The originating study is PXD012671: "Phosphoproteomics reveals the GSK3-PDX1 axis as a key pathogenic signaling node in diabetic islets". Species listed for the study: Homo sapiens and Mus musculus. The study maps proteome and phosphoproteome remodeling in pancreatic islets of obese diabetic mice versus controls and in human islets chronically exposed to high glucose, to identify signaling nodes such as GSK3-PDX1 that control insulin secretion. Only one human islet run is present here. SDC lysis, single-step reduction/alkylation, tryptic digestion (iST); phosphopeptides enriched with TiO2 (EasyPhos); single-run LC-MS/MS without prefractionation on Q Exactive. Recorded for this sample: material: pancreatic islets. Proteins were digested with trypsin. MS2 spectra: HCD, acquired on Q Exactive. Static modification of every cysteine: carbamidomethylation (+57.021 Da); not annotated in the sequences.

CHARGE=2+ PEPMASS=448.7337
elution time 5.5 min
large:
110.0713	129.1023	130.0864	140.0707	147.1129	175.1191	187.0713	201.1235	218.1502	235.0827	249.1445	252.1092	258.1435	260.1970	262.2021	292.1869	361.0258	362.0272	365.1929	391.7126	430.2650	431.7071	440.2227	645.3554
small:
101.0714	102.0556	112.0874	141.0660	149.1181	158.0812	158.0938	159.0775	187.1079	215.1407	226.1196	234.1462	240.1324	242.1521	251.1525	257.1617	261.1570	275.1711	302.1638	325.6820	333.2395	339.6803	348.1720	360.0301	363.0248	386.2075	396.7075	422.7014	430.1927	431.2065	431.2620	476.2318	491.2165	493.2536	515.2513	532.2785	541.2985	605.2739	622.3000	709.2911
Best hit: NHLQEQK (high, 99%)
Calculated mass: 895.4512 Da
Error: +1.9 ppm
Explained intensity: 46%
Bonds covered: 6 of 6
Precursor neutral mass: 895.453 Da
Ion assignments:
mz,ion
101.07,immonium Q
102.06,immonium E
110.07,immonium H
129.10,y1-H2O
130.09,y1-NH3
147.11,y1
235.08,b2-NH3
252.11,b2
257.16,y2-H2O
258.14,y2-NH3
275.17,y2
348.17,b3-NH3
365.19,b3
386.21,y3-H2O
391.71,y6(2+)
440.22,p-NH3(2+)
476.23,b4-NH3
493.25,b4
515.25,y4-NH3
532.28,y4
605.27,b5-NH3
622.30,b5
645.36,y5